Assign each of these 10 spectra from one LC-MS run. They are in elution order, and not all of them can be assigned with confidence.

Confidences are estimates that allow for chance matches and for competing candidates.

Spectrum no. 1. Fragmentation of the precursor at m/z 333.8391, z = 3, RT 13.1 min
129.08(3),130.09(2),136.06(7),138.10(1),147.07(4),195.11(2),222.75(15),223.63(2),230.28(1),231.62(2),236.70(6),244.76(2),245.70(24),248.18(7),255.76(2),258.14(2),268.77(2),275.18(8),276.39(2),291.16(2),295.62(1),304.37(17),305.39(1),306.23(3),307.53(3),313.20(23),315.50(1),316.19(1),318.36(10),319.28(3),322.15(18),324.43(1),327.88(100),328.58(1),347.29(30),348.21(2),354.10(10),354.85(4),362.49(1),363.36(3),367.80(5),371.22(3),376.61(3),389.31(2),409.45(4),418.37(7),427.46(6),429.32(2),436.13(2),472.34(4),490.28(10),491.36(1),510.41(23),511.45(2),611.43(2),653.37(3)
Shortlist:
1) HHNTYVTK | 0.99
Explained peaks:
129.08(3) ?,130.09(2) ?,136.06(7) imm. Y,138.10(1) ?,147.07(4) y1,195.11(2) b3²⁺,222.75(15) ?,223.63(2) ?,230.28(1) ?,231.62(2) ?,236.70(6) ?,244.76(2) ?,245.70(24) b4²⁺,248.18(7) y2,255.76(2) y4²⁺,258.14(2) ?,268.77(2) ?,275.18(8) b2,276.39(2) ?,291.16(2) ?,295.62(1) ?,304.37(17) ?,305.39(1) ?,306.23(3) y5²⁺,307.53(3) ?,313.20(23) ?,315.50(1) ?,316.19(1) ?,318.36(10) b5-H2O²⁺,319.28(3) ?,322.15(18) ?,324.43(1) ?,327.88(100) ?,328.58(1) ?,347.29(30) y3,348.21(2) ?,354.10(10) ?,354.85(4) ?,362.49(1) ?,363.36(3) y6²⁺,367.80(5) ?,371.22(3) b3-H2O,376.61(3) ?,389.31(2) b3,409.45(4) ?,418.37(7) ?,427.46(6) ?,429.32(2) ?,436.13(2) ?,472.34(4) ?,490.28(10) b4,491.36(1) b4+i,510.41(23) y4,511.45(2) y4+i,611.43(2) y5,653.37(3) b5

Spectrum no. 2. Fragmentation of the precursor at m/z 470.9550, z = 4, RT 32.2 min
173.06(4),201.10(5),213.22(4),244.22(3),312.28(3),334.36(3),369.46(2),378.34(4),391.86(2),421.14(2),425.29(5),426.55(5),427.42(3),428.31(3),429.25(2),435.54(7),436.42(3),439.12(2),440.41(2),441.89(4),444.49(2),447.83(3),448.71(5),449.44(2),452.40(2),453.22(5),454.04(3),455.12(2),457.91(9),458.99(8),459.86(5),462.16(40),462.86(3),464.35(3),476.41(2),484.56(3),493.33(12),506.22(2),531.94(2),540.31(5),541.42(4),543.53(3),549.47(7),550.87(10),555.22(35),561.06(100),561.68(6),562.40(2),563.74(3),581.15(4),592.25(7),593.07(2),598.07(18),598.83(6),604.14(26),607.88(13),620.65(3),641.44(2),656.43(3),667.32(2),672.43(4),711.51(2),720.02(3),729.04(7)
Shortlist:
1) AESHLENDDDNTDIHR | 0.99
Protein match: ATP synthase epsilon chain (atpC, A6QIU6)
Protein positions: 101-116
Taxon: Staphylococcus aureus
Explained peaks:
173.06(4) ?,201.10(5) b2,213.22(4) ?,244.22(3) ?,312.28(3) y2,334.36(3) ?,369.46(2) ?,378.34(4) ?,391.86(2) ?,421.14(2) ?,425.29(5) ?,426.55(5) ?,427.42(3) ?,428.31(3) ?,429.25(2) ?,435.54(7) ?,436.42(3) ?,439.12(2) ?,440.41(2) ?,441.89(4) ?,444.49(2) ?,447.83(3) ?,448.71(5) ?,449.44(2) ?,452.40(2) ?,453.22(5) ?,454.04(3) ?,455.12(2) ?,457.91(9) ?,458.99(8) ?,459.86(5) ?,462.16(40) ?,462.86(3) ?,464.35(3) ?,476.41(2) ?,484.56(3) ?,493.33(12) y8²⁺,506.22(2) ?,531.94(2) ?,540.31(5) y4,541.42(4) ?,543.53(3) ?,549.47(7) ?,550.87(10) y9²⁺,555.22(35) ?,561.06(100) y14³⁺,561.68(6) ?,562.40(2) ?,563.74(3) ?,581.15(4) ?,592.25(7) ?,593.07(2) ?,598.07(18) y15-H2O³⁺,598.83(6) ?,604.14(26) y15³⁺,607.88(13) y10²⁺,620.65(3) ?,641.44(2) y5,656.43(3) ?,667.32(2) b6,672.43(4) ?,711.51(2) ?,720.02(3) ?,729.04(7) ?

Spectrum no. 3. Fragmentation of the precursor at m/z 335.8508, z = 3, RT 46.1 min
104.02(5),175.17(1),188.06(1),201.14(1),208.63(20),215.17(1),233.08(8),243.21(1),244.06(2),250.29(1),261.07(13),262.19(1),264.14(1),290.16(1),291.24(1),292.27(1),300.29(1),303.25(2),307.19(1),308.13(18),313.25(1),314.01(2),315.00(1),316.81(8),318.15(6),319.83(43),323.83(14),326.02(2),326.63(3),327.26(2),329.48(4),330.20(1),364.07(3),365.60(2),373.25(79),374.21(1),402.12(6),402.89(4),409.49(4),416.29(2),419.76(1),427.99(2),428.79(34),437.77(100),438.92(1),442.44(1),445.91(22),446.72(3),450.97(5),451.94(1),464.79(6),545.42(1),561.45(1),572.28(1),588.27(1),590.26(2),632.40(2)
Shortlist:
1) MELSEIKR | 0.99
Protein match: Peptide chain release factor 2 (prfB, Q99VM1)
Protein positions: 1-8
Taxon: Staphylococcus aureus
Explained peaks:
104.02(5) ?,175.17(1) ?,188.06(1) ?,201.14(1) ?,208.63(20) y3²⁺,215.17(1) ?,233.08(8) a2,243.21(1) ?,244.06(2) ?,250.29(1) ?,261.07(13) b2,262.19(1) ?,264.14(1) ?,290.16(1) ?,291.24(1) ?,292.27(1) ?,300.29(1) ?,303.25(2) y2,307.19(1) ?,308.13(18) y5-NH3²⁺ or y5-H2O²⁺,313.25(1) ?,314.01(2) ?,315.00(1) ?,316.81(8) y5²⁺,318.15(6) ?,319.83(43) ?,323.83(14) ?,326.02(2) ?,326.63(3) ?,327.26(2) ?,329.48(4) ?,330.20(1) ?,364.07(3) ?,365.60(2) ?,373.25(79) y6²⁺,374.21(1) ?,402.12(6) ?,402.89(4) ?,409.49(4) ?,416.29(2) ?,419.76(1) ?,427.99(2) ?,428.79(34) y7-H2O²⁺,437.77(100) y7²⁺,438.92(1) ?,442.44(1) ?,445.91(22) ?,446.72(3) ?,450.97(5) ?,451.94(1) ?,464.79(6) ?,545.42(1) ?,561.45(1) ?,572.28(1) ?,588.27(1) ?,590.26(2) ?,632.40(2) ?

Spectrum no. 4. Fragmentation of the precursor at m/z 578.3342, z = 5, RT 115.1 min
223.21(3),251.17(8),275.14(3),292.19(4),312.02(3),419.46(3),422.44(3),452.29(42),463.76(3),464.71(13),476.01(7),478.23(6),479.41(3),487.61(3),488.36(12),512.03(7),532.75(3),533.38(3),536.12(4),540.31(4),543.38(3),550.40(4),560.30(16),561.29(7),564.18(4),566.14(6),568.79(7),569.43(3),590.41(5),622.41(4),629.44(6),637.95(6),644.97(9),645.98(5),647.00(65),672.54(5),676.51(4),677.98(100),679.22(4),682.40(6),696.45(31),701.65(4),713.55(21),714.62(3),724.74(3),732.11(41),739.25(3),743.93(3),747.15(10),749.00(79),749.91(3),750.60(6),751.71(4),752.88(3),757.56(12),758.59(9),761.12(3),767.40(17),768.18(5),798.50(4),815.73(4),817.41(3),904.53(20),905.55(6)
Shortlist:
1) IAQKPIVKDGEIVAAPVLALSLSFDHR | 0.90
Explained peaks:
223.21(3) ?,251.17(8) ?,275.14(3) ?,292.19(4) ?,312.02(3) ?,419.46(3) ?,422.44(3) ?,452.29(42) ?,463.76(3) ?,464.71(13) b13³⁺,476.01(7) ?,478.23(6) ?,479.41(3) ?,487.61(3) ?,488.36(12) ?,512.03(7) ?,532.75(3) ?,533.38(3) ?,536.12(4) ?,540.31(4) ?,543.38(3) ?,550.40(4) ?,560.30(16) ?,561.29(7) ?,564.18(4) ?,566.14(6) ?,568.79(7) ?,569.43(3) ?,590.41(5) ?,622.41(4) ?,629.44(6) ?,637.95(6) ?,644.97(9) ?,645.98(5) ?,647.00(65) b12²⁺,672.54(5) ?,676.51(4) ?,677.98(100) y12²⁺,679.22(4) ?,682.40(6) ?,696.45(31) b13²⁺,701.65(4) ?,713.55(21) y13²⁺ or y20³⁺,714.62(3) ?,724.74(3) ?,732.11(41) b14²⁺,739.25(3) ?,743.93(3) ?,747.15(10) ?,749.00(79) y14²⁺,749.91(3) ?,750.60(6) b7,751.71(4) ?,752.88(3) ?,757.56(12) ?,758.59(9) ?,761.12(3) ?,767.40(17) b15²⁺,768.18(5) ?,798.50(4) y15²⁺,815.73(4) ?,817.41(3) ?,904.53(20) ?,905.55(6) ?

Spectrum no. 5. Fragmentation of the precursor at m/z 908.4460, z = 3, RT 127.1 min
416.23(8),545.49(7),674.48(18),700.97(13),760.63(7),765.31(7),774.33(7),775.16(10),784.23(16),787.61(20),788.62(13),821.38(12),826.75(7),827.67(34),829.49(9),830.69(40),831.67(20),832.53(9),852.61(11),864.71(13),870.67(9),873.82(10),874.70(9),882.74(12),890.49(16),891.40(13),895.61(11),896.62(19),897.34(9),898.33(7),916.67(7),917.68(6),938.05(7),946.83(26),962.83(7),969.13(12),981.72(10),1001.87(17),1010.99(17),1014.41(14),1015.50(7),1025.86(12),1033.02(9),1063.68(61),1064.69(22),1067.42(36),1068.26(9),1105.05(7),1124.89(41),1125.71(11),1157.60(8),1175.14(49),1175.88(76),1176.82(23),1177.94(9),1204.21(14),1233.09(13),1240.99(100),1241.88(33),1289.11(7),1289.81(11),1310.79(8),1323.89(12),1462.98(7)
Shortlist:
1) NEMTDLQSTHKDFLFEIEEVGIK | 0.99
Protein match: GTP cyclohydrolase FolE2 (folE2, A6QEL9)
Protein positions: 31-53
Taxon: Staphylococcus aureus
Explained peaks:
416.23(8) y4,545.49(7) y5,674.48(18) y6,700.97(13) b12²⁺,760.63(7) ?,765.31(7) ?,774.33(7) b13²⁺,775.16(10) ?,784.23(16) y13²⁺ or y20³⁺,787.61(20) y7,788.62(13) y7+i,821.38(12) ?,826.75(7) ?,827.67(34) y21³⁺,829.49(9) ?,830.69(40) b14²⁺,831.67(20) ?,832.53(9) ?,852.61(11) y14²⁺,864.71(13) ?,870.67(9) y22³⁺,873.82(10) ?,874.70(9) ?,882.74(12) ?,890.49(16) ?,891.40(13) ?,895.61(11) b15-H2O²⁺,896.62(19) ?,897.34(9) ?,898.33(7) ?,916.67(7) y8,917.68(6) ?,938.05(7) ?,946.83(26) y16²⁺,962.83(7) ?,969.13(12) b16²⁺,981.72(10) ?,1001.87(17) ?,1010.99(17) y17²⁺,1014.41(14) ?,1015.50(7) ?,1025.86(12) b17²⁺,1033.02(9) ?,1063.68(61) y9,1064.69(22) y9+i,1067.42(36) y18²⁺,1068.26(9) ?,1105.05(7) ?,1124.89(41) y19²⁺,1125.71(11) ?,1157.60(8) b10,1175.14(49) y20²⁺,1175.88(76) ?,1176.82(23) ?,1177.94(9) ?,1204.21(14) b20²⁺,1233.09(13) ?,1240.99(100) y21²⁺,1241.88(33) ?,1289.11(7) b22²⁺,1289.81(11) ?,1310.79(8) ?,1323.89(12) y11,1462.98(7) ?

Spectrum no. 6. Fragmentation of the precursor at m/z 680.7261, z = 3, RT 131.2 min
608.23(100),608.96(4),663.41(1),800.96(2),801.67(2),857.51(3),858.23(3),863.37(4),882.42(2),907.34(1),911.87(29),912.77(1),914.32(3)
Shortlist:
1) FAPPLIITKEELDLALEK | 0.60
2) another sequence or form | 0.40
Explained peaks:
608.23(100) y16³⁺,608.96(4) ?,663.41(1) ?,800.96(2) ?,801.67(2) ?,857.51(3) ?,858.23(3) ?,863.37(4) y15²⁺,882.42(2) ?,907.34(1) ?,911.87(29) y16²⁺,912.77(1) ?,914.32(3) ?

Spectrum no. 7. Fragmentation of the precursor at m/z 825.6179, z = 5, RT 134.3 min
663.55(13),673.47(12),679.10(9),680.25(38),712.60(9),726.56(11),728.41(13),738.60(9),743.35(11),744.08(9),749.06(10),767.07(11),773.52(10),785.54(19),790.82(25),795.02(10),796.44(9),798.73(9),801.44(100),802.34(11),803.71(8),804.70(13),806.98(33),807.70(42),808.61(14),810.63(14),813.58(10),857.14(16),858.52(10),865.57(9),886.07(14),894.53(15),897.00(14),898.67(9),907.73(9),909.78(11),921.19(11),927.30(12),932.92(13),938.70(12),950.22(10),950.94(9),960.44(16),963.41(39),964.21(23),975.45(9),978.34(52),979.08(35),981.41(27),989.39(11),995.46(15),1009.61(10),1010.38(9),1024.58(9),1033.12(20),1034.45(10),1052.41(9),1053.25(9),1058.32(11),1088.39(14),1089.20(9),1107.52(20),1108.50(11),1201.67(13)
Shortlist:
1) AVAKSVTFSTGYFKDSEENEVDVNALVNGGTLAIYMGVK | 0.90
Explained peaks:
663.55(13) ?,673.47(12) ?,679.10(9) ?,680.25(38) b13²⁺,712.60(9) ?,726.56(11) ?,728.41(13) ?,738.60(9) ?,743.35(11) ?,744.08(9) ?,749.06(10) ?,767.07(11) ?,773.52(10) ?,785.54(19) ?,790.82(25) ?,795.02(10) ?,796.44(9) ?,798.73(9) ?,801.44(100) ?,802.34(11) ?,803.71(8) ?,804.70(13) ?,806.98(33) ?,807.70(42) ?,808.61(14) ?,810.63(14) ?,813.58(10) ?,857.14(16) ?,858.52(10) ?,865.57(9) ?,886.07(14) ?,894.53(15) y8,897.00(14) ?,898.67(9) ?,907.73(9) ?,909.78(11) ?,921.19(11) ?,927.30(12) ?,932.92(13) ?,938.70(12) ?,950.22(10) ?,950.94(9) ?,960.44(16) ?,963.41(39) ?,964.21(23) ?,975.45(9) ?,978.34(52) ?,979.08(35) ?,981.41(27) ?,989.39(11) ?,995.46(15) y9,1009.61(10) ?,1010.38(9) ?,1024.58(9) ?,1033.12(20) ?,1034.45(10) ?,1052.41(9) ?,1053.25(9) ?,1058.32(11) ?,1088.39(14) ?,1089.20(9) ?,1107.52(20) ?,1108.50(11) ?,1201.67(13) ?

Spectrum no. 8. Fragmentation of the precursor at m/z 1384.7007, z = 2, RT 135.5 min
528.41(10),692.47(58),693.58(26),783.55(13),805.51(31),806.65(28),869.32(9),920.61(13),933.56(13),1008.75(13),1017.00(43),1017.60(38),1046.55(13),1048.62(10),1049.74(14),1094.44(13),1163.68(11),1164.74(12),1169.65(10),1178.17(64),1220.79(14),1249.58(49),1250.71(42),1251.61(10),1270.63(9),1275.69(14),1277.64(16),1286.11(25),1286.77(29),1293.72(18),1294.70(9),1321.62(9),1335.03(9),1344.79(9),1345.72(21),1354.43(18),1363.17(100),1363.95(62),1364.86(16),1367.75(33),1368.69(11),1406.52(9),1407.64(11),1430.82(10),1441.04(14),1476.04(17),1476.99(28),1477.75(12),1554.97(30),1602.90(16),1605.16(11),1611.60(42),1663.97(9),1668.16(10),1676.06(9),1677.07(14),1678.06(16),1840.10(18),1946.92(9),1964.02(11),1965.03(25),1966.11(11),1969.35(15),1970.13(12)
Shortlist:
1) TPTDSGLEEYAEILSNKDIPFTTVK | 0.90
Protein match: Uncharacterized protein (NWMN_1324, A0A0H3KGE4)
Protein positions: 72-96
Taxon: Staphylococcus aureus
Explained peaks:
528.41(10) ?,692.47(58) y6,693.58(26) y6+i,783.55(13) b8-H2O,805.51(31) y7,806.65(28) ?,869.32(9) ?,920.61(13) y8,933.56(13) ?,1008.75(13) ?,1017.00(43) ?,1017.60(38) ?,1046.55(13) ?,1048.62(10) y9,1049.74(14) ?,1094.44(13) ?,1163.68(11) ?,1164.74(12) b11,1169.65(10) ?,1178.17(64) ?,1220.79(14) ?,1249.58(49) y11,1250.71(42) y11+i,1251.61(10) ?,1270.63(9) ?,1275.69(14) b12-H2O,1277.64(16) ?,1286.11(25) ?,1286.77(29) ?,1293.72(18) b12,1294.70(9) b12+i,1321.62(9) ?,1335.03(9) ?,1344.79(9) y12-H2O,1345.72(21) ?,1354.43(18) ?,1363.17(100) y12,1363.95(62) ?,1364.86(16) ?,1367.75(33) ?,1368.69(11) ?,1406.52(9) ?,1407.64(11) ?,1430.82(10) ?,1441.04(14) ?,1476.04(17) y13,1476.99(28) ?,1477.75(12) ?,1554.97(30) ?,1602.90(16) ?,1605.16(11) y14,1611.60(42) ?,1663.97(9) ?,1668.16(10) ?,1676.06(9) y15,1677.07(14) ?,1678.06(16) ?,1840.10(18) ?,1946.92(9) b18-NH3,1964.02(11) b18,1965.03(25) ?,1966.11(11) ?,1969.35(15) ?,1970.13(12) ?

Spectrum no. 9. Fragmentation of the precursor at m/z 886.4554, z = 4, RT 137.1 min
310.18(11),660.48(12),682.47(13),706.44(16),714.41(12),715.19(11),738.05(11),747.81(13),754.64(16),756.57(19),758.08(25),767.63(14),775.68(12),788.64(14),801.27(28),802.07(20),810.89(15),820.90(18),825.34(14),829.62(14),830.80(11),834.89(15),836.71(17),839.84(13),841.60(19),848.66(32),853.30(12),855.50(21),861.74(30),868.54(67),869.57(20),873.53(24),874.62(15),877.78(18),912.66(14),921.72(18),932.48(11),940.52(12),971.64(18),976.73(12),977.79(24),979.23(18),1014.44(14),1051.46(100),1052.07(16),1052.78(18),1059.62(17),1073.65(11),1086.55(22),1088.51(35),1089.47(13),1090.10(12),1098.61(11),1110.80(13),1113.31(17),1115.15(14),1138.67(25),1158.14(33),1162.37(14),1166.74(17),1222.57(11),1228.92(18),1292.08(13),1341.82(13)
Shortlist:
1) QVDPNKFLIGIGQTEMAVSPVNQDIVSMGANAAK | 0.90
Protein match: 3-hydroxy-3-methylglutaryl coenzyme A synthase (mvaS, A0A0H3KAI2)
Protein positions: 27-60
Taxon: Staphylococcus aureus
Explained peaks:
310.18(11) ?,660.48(12) ?,682.47(13) b6,706.44(16) ?,714.41(12) ?,715.19(11) ?,738.05(11) ?,747.81(13) ?,754.64(16) ?,756.57(19) b14²⁺,758.08(25) y15²⁺,767.63(14) ?,775.68(12) ?,788.64(14) ?,801.27(28) ?,802.07(20) ?,810.89(15) ?,820.90(18) b15²⁺,825.34(14) ?,829.62(14) b7,830.80(11) ?,834.89(15) ?,836.71(17) ?,839.84(13) ?,841.60(19) ?,848.66(32) y9,853.30(12) ?,855.50(21) ?,861.74(30) ?,868.54(67) ?,869.57(20) ?,873.53(24) ?,874.62(15) ?,877.78(18) ?,912.66(14) ?,921.72(18) ?,932.48(11) ?,940.52(12) ?,971.64(18) b18²⁺,976.73(12) ?,977.79(24) ?,979.23(18) ?,1014.44(14) ?,1051.46(100) ?,1052.07(16) ?,1052.78(18) ?,1059.62(17) ?,1073.65(11) ?,1086.55(22) ?,1088.51(35) ?,1089.47(13) ?,1090.10(12) ?,1098.61(11) ?,1110.80(13) ?,1113.31(17) b21²⁺,1115.15(14) ?,1138.67(25) ?,1158.14(33) ?,1162.37(14) ?,1166.74(17) ?,1222.57(11) ?,1228.92(18) ?,1292.08(13) ?,1341.82(13) ?

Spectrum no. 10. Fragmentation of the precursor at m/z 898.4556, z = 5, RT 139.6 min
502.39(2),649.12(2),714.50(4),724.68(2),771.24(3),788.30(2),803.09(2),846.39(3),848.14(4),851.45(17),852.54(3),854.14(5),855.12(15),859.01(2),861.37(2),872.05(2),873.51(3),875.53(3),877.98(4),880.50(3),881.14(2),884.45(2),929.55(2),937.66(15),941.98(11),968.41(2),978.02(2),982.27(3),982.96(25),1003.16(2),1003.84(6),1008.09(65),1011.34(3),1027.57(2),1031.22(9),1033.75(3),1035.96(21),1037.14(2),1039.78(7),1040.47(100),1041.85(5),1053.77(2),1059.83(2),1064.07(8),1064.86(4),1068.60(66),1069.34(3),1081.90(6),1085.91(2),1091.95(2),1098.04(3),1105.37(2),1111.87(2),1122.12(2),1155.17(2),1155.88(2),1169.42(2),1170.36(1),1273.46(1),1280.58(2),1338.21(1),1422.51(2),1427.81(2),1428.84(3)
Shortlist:
1) AFIETYQQQHPDDEVKHIDLFETYIPVIDKDVLTGWGK | 0.90
Protein match: FMN-dependent NADH:quinone oxidoreductase (azoR, Q99X11)
Protein positions: 25-62
Taxon: Staphylococcus aureus
Explained peaks:
502.39(2) ?,649.12(2) ?,714.50(4) y13²⁺,724.68(2) ?,771.24(3) ?,788.30(2) ?,803.09(2) ?,846.39(3) ?,848.14(4) ?,851.45(17) ?,852.54(3) ?,854.14(5) ?,855.12(15) ?,859.01(2) ?,861.37(2) ?,872.05(2) ?,873.51(3) ?,875.53(3) y8,877.98(4) ?,880.50(3) ?,881.14(2) ?,884.45(2) ?,929.55(2) ?,937.66(15) ?,941.98(11) ?,968.41(2) ?,978.02(2) ?,982.27(3) ?,982.96(25) ?,1003.16(2) ?,1003.84(6) ?,1008.09(65) ?,1011.34(3) ?,1027.57(2) ?,1031.22(9) ?,1033.75(3) ?,1035.96(21) ?,1037.14(2) ?,1039.78(7) ?,1040.47(100) ?,1041.85(5) ?,1053.77(2) ?,1059.83(2) ?,1064.07(8) ?,1064.86(4) ?,1068.60(66) ?,1069.34(3) ?,1081.90(6) ?,1085.91(2) ?,1091.95(2) ?,1098.04(3) ?,1105.37(2) ?,1111.87(2) ?,1122.12(2) ?,1155.17(2) ?,1155.88(2) ?,1169.42(2) ?,1170.36(1) ?,1273.46(1) ?,1280.58(2) ?,1338.21(1) ?,1422.51(2) ?,1427.81(2) y13,1428.84(3) y13+i

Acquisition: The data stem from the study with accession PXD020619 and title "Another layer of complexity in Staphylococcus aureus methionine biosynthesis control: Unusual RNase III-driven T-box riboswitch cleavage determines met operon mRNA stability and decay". Sample species: Staphylococcus aureus subsp. aureus str. Newman. Enzyme used for proteolysis: trypsin. Precursor fragmentation: CID. Fragment masses are of low resolution, good to about 0.5 m/z.